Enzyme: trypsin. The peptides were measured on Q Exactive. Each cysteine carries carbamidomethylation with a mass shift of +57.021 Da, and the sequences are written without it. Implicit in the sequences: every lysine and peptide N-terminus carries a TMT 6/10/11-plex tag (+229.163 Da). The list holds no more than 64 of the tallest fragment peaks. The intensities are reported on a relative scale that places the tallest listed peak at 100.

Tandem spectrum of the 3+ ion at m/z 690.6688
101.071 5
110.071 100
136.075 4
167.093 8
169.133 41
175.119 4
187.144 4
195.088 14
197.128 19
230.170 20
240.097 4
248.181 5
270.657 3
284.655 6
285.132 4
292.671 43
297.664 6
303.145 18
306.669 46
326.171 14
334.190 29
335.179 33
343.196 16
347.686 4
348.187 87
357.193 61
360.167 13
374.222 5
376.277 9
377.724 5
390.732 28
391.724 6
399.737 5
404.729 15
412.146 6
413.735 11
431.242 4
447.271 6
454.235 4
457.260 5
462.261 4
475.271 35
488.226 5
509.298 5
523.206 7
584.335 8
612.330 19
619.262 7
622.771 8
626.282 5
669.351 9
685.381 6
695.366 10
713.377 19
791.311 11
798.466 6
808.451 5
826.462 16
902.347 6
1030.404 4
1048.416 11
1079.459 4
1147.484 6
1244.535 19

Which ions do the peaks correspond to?
y2 +HF = 303.145 | y3 +G = 360.167 | y4 +Q = 488.226 | y5 +M = 619.262 | y7 +GD = 791.311 | y9 +EQ = 1048.416 | y10 +V = 1147.484 | y11 +P = 1244.535 | y11^2 = 622.771 | b2 +SG = 374.222 | b3 +T = 475.271 | b4 +H = 612.330 | b4^2 = 306.669 | b5 +T = 713.377 | b5^2 = 357.193 | b6 +L = 826.462 | b6^2 = 413.735 | b7^2 +P = 462.261 | y2-18 = 285.132 | y8-17 = 902.347 | y9-18 = 1030.404 | b3-18 = 457.260 | b4-18^2 = 297.664 | b5-18 = 695.366 | b5-18^2 = 348.187 | b6-18 = 808.451 | b6-18^2 = 404.729 | a4 = 584.335 | a5 = 685.381 | a6 = 798.466 | int(GH-28) = 167.093 | int(PV-28) = 169.133 | int(GH) = 195.088 | int(PV) = 197.128 | int(PVE) = 326.171 | int(PVEQGD) = 626.282 | imm(Q) = 101.071 | imm(H) = 110.071 | cleaved tag = 230.170

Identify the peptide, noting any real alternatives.
* SGTHTLPVEQGDMQGHF (0.99)

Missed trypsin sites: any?
Count: 0.

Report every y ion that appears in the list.
y2, y3, y4, y5, y7, y9, y10 and y11.

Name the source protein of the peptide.
Alpha-2-macroglobulin (A2M, Q7SIH1), residues 508 to 524.